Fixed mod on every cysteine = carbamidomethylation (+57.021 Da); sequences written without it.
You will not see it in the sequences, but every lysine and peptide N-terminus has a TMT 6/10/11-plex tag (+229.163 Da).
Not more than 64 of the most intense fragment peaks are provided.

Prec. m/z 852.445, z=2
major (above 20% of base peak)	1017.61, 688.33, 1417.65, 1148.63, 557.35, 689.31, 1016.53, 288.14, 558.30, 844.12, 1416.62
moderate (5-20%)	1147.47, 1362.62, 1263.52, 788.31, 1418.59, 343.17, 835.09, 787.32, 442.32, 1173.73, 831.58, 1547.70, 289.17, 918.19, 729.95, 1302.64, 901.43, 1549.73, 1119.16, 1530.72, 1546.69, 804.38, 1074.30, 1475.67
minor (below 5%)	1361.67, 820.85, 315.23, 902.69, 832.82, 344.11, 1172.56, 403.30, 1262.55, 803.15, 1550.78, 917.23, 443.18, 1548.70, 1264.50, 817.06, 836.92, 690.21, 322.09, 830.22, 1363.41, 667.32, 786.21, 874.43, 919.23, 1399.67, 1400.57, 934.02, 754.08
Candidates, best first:
#1 LVDMVNDGVEDLR - 99%
Mods: only the fixed ones; Formula: C69[13C]4H123N18[15N]O25S; Monoisotopic mass: 1702.8763 Da; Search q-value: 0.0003; Termini: one end was not made by the enzyme; Order not fixed by the main ion series: D7-V9, L12-R13
Marked peaks:
- y2, 288.14
- a1, 315.23
- b1, 343.17
- y3, 403.30
- b2, 442.32
- b2 iso1, 443.18
- b3, 557.35
- b3 iso1, 558.30
- y6 or b4, 688.33
- y7-NH3, 786.21
- b5, 787.32
- b6, 901.43
- y8, 917.23
- y9, 1016.53
- y10, 1147.47
- b9, 1172.56
- y11, 1262.55
- y12, 1361.67
- b11-NH3, 1399.67
- b11-NH3 iso1, 1400.57
- b11, 1416.62

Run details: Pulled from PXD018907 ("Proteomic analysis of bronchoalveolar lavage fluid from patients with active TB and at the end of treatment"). Source species: Homo sapiens. The sample: material: bronchoalveolar lavage fluid supernatant; mixed groups: active TB pretreatment and end of treatment in one TMT set; extract: albumin and IgG depleted, C18 StageTip fractionated peptides; fraction: fraction 3. The proteins were cleaved with trypsin. MS/MS on Orbitrap Fusion Lumos, fragmentation by CID. Low-resolution MS/MS; allow 0.5 m/z on fragment masses.